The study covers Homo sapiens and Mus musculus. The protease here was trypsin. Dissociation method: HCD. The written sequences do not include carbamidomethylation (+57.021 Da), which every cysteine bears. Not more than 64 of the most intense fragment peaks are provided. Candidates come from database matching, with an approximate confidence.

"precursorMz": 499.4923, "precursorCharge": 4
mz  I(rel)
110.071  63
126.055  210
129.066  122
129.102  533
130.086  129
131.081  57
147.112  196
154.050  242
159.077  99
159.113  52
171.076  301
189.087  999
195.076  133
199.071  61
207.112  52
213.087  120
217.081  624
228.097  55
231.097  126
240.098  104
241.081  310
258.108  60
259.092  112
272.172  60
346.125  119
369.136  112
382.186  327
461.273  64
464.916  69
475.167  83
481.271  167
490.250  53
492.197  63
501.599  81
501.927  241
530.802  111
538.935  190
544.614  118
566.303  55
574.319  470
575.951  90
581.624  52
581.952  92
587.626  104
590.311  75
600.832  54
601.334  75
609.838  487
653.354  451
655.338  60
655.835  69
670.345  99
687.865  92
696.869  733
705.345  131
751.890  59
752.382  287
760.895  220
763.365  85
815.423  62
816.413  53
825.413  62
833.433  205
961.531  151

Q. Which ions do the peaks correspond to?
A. 147.112 (y1 +K), 461.273 (y4 +TNV), 590.311 (y5 +E), 705.345 (y6 +D), 833.433 (y7 +K), 961.531 (y8 +K), 481.271 (y8^2), 530.802 (y9^2 +V), 574.319 (y10^2 +S), 609.838 (y11^2 +A), 653.354 (y12^2 +S), 696.869 (y13^2 +S), 464.916 (y13^3), 760.895 (y14^2 +Q), 825.413 (y15^2 +E), 217.081 (b2 +SE), 346.125 (b3 +E), 475.167 (b4 +E), 129.102 (y1-H2O), 130.086 (y1-NH3), 815.423 (y7-H2O), 816.413 (y7-NH3), 600.832 (y11-H2O^2), 687.865 (y13-H2O^2), 751.890 (y14-H2O^2), 752.382 (y14-NH3^2), 199.071 (b2-H2O), 189.087 (a2), 131.081 (internal-SA-CO), 159.077 (internal-SA), 213.087 (internal-ET-H2O), 231.097 (internal-ET), 240.098 (internal-EQ-H2O), 241.081 (internal-EE-H2O), 258.108 (internal-EQ), 259.092 (internal-EE), 601.334 (y11-H2O^2+i)

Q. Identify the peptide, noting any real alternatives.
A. SEEEQSSASVKKDETNVK (0.99)

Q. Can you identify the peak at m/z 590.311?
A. Peak m/z 590.311 -> y5: the last 5 residues (ETNVK), charge 1+.

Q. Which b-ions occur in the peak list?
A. b2, b3 and b4.

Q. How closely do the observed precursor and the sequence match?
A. -2.0 ppm, based on a calculated m/z of 499.4933.

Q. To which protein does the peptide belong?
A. Heterogeneous nuclear ribonucleoproteins C1/C2 (Hnrnpc, Q9Z204, Mus musculus), residues 241 to 258.